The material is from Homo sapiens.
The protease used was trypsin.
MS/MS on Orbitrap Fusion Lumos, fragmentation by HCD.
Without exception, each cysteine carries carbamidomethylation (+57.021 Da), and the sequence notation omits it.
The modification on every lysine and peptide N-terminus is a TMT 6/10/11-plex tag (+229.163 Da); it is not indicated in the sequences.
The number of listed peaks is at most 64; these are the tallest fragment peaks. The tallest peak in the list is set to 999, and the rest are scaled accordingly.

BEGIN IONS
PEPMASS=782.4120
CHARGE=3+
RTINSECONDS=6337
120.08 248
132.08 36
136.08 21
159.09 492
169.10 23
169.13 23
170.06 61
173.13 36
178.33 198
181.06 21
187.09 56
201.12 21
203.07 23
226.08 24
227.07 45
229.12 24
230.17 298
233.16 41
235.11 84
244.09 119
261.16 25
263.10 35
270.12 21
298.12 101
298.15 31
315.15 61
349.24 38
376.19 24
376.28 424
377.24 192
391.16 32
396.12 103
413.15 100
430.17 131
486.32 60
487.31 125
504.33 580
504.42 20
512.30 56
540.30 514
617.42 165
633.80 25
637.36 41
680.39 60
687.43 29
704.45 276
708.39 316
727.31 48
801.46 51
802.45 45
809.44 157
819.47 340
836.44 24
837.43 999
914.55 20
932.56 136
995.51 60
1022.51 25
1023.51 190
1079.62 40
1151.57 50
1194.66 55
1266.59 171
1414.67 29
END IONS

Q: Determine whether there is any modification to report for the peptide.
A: No, there is none to report.

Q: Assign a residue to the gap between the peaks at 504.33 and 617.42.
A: The interval measures 113.09 and matches leucine or isoleucine (L/I), residue mass 113.08.

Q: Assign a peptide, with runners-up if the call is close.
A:
- FYPAEWQDFLDSLQK: firm

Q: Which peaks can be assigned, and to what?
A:
- 120.08: Imm-F
- 136.08: Imm-Y
- 159.09: Imm-W
- 169.10: int. PA
- 173.13: int. SL-CO
- 201.12: int. SL
- 203.07: int. DS
- 229.12: int. LD
- 230.17: cleaved tag
- 233.16: int. FL-CO
- 235.11: int. DF-CO
- 244.09: int. QD
- 261.16: int. FL
- 263.10: int. DF
- 315.15: int. WQ
- 349.24: a1
- 376.19: int. DFL
- 376.28: y1
- 377.24: b1
- 391.16: int. QDF
- 430.17: int. WQD
- 486.32: y2-H2O
- 487.31: y2-NH3
- 504.33: y2
- 512.30: a2
- 540.30: b2
- 617.42: y3
- 637.36: b3
- 680.39: a4
- 687.43: y4-NH3
- 704.45: y4
- 708.39: b4
- 727.31: int. PAEWQD
- 801.46: y5-H2O
- 802.45: y5-NH3
- 809.44: a5
- 819.47: y5
- 837.43: b5
- 914.55: y6-H2O
- 932.56: y6
- 995.51: a6
- 1023.51: b6
- 1079.62: y7
- 1151.57: b7
- 1194.66: y8
- 1266.59: b8

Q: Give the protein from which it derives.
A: Nucleolar protein 16 (NOP16, Q9Y3C1), residues 158 to 172.

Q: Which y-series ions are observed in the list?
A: y1, y2, y3, y4, y5, y6, y7 and y8.